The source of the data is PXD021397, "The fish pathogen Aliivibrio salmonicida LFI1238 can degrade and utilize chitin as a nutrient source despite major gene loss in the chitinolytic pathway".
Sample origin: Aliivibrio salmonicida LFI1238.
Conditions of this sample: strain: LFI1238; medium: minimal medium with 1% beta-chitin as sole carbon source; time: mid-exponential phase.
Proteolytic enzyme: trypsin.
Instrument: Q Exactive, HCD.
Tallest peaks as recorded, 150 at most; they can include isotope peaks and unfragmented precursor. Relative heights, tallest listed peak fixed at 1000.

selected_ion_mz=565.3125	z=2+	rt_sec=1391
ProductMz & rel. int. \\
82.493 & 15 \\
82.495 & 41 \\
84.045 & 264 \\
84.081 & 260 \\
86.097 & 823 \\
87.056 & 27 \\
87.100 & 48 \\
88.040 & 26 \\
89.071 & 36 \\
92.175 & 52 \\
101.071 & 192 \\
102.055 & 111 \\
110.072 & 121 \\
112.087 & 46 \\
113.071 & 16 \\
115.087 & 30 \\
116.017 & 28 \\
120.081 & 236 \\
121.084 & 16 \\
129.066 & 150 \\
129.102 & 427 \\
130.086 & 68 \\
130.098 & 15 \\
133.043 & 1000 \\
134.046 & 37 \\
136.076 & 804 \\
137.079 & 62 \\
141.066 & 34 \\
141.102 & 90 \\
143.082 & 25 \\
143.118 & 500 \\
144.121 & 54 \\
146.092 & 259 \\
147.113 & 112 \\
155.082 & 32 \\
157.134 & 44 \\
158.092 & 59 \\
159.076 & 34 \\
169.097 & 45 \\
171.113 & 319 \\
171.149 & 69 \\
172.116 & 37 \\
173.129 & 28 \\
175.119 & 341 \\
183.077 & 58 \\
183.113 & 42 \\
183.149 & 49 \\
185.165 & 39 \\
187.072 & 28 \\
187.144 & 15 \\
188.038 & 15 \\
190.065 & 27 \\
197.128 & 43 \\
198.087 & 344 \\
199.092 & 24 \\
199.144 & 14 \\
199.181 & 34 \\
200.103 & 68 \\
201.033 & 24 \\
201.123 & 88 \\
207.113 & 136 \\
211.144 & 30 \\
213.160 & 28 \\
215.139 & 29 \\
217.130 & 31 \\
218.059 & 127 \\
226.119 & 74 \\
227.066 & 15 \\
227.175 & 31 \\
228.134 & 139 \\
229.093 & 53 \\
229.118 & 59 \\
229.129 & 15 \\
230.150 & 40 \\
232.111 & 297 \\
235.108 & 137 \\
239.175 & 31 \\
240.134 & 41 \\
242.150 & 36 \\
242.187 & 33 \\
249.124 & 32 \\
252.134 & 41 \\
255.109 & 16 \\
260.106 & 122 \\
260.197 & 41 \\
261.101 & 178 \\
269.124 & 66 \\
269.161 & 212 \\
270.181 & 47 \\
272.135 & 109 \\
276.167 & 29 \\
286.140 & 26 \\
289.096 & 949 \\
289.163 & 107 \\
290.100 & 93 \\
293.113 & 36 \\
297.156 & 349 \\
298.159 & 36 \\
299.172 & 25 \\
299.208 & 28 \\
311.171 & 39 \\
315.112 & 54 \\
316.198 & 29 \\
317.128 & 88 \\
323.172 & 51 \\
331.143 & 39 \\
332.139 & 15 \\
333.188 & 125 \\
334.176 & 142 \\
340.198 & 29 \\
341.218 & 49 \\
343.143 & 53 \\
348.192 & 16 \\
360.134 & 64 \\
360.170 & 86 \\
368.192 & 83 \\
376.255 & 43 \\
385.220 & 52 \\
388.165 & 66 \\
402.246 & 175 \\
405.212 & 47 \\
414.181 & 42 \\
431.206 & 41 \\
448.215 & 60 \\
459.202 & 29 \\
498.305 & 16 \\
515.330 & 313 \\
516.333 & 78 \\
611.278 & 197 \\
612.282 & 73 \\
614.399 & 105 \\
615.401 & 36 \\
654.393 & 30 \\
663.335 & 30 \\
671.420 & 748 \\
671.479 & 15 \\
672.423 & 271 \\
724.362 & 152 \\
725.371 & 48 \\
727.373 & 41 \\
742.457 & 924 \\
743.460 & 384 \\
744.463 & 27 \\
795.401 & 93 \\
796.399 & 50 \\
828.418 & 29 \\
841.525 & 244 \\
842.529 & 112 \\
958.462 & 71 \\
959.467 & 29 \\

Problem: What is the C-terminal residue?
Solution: Residue: arginine (R).

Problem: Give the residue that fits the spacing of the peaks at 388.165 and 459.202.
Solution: They sit 71.037 apart, and that matches alanine (A) (residue mass 71.037).

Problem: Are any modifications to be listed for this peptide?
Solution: Yes. The peptide carries the following: carbamidomethylation on C3.

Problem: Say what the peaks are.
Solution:
* 175.119 = y1 +R
* 289.163 = y2 +N
* 402.246 = y3 +I
* 515.330 = y4 +I
* 614.399 = y5 +V
* 671.420 = y6 +G
* 742.457 = y7 +A
* 841.525 = y8 +V
* 129.066 = b2 +AG
* 289.096 = b3 +C(cam)
* 388.165 = b4 +V
* 459.202 = b5 +A
* 158.092 = y1-NH3
* 272.135 = y2-NH3
* 385.220 = y3-NH3
* 498.305 = y4-NH3
* 654.393 = y6-NH3
* 101.071 = a2
* 261.101 = a3
* 360.170 = a4
* 431.206 = a5
* 228.134 = internal VAG
* 270.181 = internal GVI
* 317.128 = internal GC(cam)V
* 331.143 = internal C(cam)VA
* 341.218 = internal IIN
* 86.097 = immonium L/I
* 87.056 = immonium N
* 112.087 = immonium R-NH3
* 133.043 = immonium C(cam)
* 87.100 = immonium L/I 13C
* 134.046 = immonium C(cam) 13C
* 290.100 = b3 13C
* 516.333 = y4 13C
* 615.401 = y5 13C
* 672.423 = y6 13C
* 743.460 = y7 13C
* 744.463 = y7 13C2
* 842.529 = y8 13C

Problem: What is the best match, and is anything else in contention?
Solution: AGC(cam)VAGVIINR (secure, 99%)